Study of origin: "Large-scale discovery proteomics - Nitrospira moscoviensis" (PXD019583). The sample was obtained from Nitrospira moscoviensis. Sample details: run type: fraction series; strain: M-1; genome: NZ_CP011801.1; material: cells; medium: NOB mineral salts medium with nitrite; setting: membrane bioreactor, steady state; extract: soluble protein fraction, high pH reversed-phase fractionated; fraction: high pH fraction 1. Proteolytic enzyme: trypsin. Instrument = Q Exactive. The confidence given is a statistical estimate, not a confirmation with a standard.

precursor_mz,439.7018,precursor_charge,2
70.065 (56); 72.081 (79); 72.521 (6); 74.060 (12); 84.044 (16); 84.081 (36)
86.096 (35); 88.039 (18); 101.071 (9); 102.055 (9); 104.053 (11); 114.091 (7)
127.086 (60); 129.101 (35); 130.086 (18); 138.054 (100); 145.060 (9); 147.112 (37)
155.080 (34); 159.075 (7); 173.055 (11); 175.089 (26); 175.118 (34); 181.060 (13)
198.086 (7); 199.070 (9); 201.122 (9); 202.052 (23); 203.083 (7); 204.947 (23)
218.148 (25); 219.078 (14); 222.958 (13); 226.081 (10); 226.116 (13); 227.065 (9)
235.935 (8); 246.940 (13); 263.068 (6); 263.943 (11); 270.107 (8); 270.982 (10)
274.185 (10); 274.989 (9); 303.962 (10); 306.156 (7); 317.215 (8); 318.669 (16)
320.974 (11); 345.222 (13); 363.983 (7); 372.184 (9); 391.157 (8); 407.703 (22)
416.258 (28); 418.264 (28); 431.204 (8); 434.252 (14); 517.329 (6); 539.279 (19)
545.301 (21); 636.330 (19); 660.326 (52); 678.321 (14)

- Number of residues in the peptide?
  8 residues long.

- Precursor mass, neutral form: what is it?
  877.389 Da; that is (m/z − 1.00728) times 2.

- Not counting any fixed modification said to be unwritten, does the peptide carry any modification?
  Yes. Modification(s): oxidation on M2.

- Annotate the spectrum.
  175.118 [y1] | 274.185 [y2] | 345.222 [y3] | 416.258 [y4] | 545.301 [y5] | 660.326 [y6] | 219.078 [b2] | 155.080 [b2-CH4SO] | 270.107 [b3-CH4SO] | 407.703 [parent-CH4SO++] | 72.081 [imm. V] | 84.044 [imm. E-H2O] | 88.039 [imm. D] | 102.055 [imm. E] | 104.053 [imm. M]

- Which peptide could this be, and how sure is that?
  AM[Oxidation]DEAAVR - near certain, 99%